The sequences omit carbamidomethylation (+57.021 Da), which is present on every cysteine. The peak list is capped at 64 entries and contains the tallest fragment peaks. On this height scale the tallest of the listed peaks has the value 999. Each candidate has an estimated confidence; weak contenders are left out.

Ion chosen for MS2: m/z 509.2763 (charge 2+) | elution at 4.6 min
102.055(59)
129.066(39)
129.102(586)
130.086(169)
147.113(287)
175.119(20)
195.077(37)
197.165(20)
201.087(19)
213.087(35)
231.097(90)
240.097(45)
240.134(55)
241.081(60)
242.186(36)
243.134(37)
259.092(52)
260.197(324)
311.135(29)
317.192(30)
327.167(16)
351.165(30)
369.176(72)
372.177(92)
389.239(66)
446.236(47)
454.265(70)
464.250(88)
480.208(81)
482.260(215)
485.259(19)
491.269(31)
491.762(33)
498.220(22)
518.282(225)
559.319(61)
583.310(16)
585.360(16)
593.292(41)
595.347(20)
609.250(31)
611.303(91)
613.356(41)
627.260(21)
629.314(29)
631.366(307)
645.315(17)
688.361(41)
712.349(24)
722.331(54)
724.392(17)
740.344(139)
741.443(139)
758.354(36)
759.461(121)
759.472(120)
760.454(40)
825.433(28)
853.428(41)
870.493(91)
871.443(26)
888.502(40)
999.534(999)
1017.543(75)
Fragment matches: y(1) = 147.11, y(2) = 260.20, y(3) = 389.24, y(4) = 518.28, y(5) = 631.37, y(6) = 759.46, y(7) = 888.50, b(2) = 259.09, b(5) = 629.31, b(6) = 758.35, b(7) = 871.44, y(1)-H2O = 129.10, y(1)-NH3 = 130.09, y(2)-H2O = 242.19, y(5)-H2O = 613.36, y(6)-H2O = 741.44, y(7)-H2O = 870.49, b(2)-H2O = 241.08, b(3)-H2O = 369.18, b(4)-H2O = 482.26, b(5)-H2O = 611.30, b(6)-H2O = 740.34, b(7)-H2O = 853.43, a(1) = 102.06, a(2) = 231.10, parent = 1017.54, internal IE = 243.13, internal IEE = 372.18, internal IEEL = 485.26
Best hit: EEKIEELK
Conf.: toss-up
Close rivals: EKEIEELK [long shot]; EKELEELK [long shot]

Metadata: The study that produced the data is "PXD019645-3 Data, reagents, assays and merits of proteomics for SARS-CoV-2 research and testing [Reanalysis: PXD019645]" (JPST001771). Conditions of this sample: material: cells. Digested with trypsin. Instrument = Orbitrap Fusion Lumos.